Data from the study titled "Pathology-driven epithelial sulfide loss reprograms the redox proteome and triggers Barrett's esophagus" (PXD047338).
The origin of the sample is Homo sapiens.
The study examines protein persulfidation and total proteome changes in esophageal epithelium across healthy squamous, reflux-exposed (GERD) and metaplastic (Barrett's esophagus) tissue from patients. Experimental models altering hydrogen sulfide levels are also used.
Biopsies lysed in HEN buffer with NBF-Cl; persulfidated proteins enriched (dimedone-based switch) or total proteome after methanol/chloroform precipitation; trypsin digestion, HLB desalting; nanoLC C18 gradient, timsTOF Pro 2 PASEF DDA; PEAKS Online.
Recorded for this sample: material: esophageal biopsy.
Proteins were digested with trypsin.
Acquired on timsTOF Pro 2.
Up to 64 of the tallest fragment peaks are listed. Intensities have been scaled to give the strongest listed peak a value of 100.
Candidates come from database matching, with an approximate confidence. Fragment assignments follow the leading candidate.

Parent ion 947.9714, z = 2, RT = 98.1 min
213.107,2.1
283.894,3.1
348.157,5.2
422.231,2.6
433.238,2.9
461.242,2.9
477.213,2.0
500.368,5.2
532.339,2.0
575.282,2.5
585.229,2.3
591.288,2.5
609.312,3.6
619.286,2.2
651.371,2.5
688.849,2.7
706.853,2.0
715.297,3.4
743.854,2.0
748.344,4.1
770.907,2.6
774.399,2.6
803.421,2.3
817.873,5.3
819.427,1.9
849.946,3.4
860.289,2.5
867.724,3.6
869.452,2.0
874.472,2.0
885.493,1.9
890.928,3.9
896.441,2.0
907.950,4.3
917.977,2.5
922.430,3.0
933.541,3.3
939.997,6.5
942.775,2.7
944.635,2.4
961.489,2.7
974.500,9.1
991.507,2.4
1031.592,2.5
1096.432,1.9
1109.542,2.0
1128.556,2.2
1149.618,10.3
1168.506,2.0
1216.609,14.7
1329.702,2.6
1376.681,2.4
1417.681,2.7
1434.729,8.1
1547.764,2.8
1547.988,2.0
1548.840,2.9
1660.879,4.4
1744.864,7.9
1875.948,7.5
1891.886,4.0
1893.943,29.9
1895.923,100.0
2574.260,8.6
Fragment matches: b3 348.157, b4 461.242, y13++ 774.399, y15++ 874.472, y8 974.500, y10 1216.609, y12-NH3 1417.681, y12 1434.729, y14 1660.879
Best candidate: M[Oxidation]SLIFANQTEEDILVR, probability 90%
Modified residues: oxidation on M1
Molecular formula: C82H135N21O28S
Matched intensity: 15%
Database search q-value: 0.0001
Source protein: NADH-cytochrome b5 reductase 2 (CYB5R2, Q6BCY4)
Precursor neutral mass: 1893.928 Da
Order not fixed by the main ion series: F5-A6, N7-Q8, T9-R16